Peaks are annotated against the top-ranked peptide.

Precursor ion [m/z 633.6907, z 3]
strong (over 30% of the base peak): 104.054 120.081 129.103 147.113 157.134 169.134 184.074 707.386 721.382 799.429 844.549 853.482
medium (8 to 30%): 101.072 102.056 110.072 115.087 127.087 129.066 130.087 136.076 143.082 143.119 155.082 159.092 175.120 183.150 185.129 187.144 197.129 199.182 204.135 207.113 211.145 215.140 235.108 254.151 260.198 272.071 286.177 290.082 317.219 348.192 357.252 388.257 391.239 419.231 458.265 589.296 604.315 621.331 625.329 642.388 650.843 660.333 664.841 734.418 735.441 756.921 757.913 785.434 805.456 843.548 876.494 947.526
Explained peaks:
m/z 147.113: y1
m/z 260.198: y2
m/z 391.239: y3
m/z 621.331: y5
m/z 734.418: y6
m/z 805.456: y7
m/z 876.494: y8
m/z 947.526: y9
m/z 185.129: b2
m/z 286.177: b3
m/z 642.388: b6
m/z 853.482: b8
m/z 129.103: y1-H2O
m/z 130.087: y1-NH3
m/z 157.134: a2
m/z 458.265: internal TIKD
m/z 102.056: imm. E
m/z 104.054: imm. M
Match: AITIKDPNVAAAITEMIK, probability 0.99
PTMs: none
Chemical formula: C84H147N21O26S
Monoisotopic mass: 1898.0547 Da
Bonds covered: 12 of 17
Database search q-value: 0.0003
From protein: Lon protease homolog, mitochondrial (pim1, Q7S8C4)
Residues: 183-200
Taxon: Neurospora crassa
Measured neutral mass: 1898.050 Da
Order not shown by the fragments: A1-I2, I4-D6, P7-N8, T14-E15

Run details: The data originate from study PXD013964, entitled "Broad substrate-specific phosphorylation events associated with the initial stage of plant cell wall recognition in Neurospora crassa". The sample is from Neurospora crassa. The protein sample was treated with trypsin for digestion. MS/MS acquired on Q Exactive.